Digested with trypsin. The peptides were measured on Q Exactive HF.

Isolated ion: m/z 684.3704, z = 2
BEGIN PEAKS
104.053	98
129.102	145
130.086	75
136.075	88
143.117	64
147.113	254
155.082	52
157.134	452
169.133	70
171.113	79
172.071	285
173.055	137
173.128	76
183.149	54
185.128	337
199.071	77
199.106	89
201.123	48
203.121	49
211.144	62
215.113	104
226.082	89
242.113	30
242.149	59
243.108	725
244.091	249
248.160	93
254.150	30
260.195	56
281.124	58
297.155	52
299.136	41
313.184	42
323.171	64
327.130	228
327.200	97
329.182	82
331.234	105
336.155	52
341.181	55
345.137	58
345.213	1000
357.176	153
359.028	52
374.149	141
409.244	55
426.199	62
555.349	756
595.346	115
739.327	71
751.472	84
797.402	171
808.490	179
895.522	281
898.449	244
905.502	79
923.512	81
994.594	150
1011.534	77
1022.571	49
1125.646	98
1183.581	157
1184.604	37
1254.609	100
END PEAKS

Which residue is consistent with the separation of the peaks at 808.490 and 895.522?
It works out to 87.032, which fits serine (S) (residue mass 87.032).

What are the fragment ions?
147.113 y1 +K, 248.160 y2 +T, 345.213 y3 +P, 555.349 y5 +PL, 751.472 y7 +PV, 808.490 y8 +G, 895.522 y9 +S, 994.594 y10 +V, 172.071 b2 +NG, 243.108 b3 +A, 374.149 b4 +M, 129.102 y1-H2O, 130.086 y1-NH3, 327.200 y3-H2O, 226.082 b3-NH3, 215.113 a3, 155.082 GP internal, 171.113 PT-CO internal, 183.149 PL-CO internal, 199.106 PT internal, 211.144 PL internal, 242.113 SGP internal, 254.150 GPV internal, 341.181 VSGP internal, 409.244 PLPT internal, 104.053 imm. M

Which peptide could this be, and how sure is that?
NGAMVSGPVPLPTK - very high, 99%